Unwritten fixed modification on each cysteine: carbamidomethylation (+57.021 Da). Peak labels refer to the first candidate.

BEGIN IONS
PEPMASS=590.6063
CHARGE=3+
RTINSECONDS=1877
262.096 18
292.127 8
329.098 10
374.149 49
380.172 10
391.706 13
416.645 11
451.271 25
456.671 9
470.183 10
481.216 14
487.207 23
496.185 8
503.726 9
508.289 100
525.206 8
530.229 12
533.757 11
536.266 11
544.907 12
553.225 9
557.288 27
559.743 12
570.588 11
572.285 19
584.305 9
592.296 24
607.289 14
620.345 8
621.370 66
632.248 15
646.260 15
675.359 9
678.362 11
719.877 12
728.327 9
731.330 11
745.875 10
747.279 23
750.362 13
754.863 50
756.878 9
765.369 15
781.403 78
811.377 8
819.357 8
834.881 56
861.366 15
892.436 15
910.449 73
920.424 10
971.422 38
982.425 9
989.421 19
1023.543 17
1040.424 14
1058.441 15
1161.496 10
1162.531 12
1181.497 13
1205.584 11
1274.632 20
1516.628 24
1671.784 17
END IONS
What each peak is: 374.149 b6++ | 451.271 y3+ | 496.185 b4+ | 508.289 y4+ | 621.370 y5+ | 745.875 y12-H2O++ | 747.279 b6+ | 754.863 y12++ | 781.403 y6+ | 834.881 y13++ | 892.436 y7-H2O+ | 910.449 y7+ | 971.422 b8-H2O+ | 989.421 b8+ | 1023.543 y8+ | 1274.632 y10+
ID: TCAYHNIECIGIYR
Certainty: 0.99
Modifications: only the fixed ones
Calculated monoisotopic mass: 1768.8025 Da
Bond coverage: 9 of 13
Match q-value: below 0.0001
Taxon: Flavobacterium johnsoniae

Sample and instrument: The material is from Flavobacterium johnsoniae. Digestion protease: trypsin. Measured on timsTOF Pro.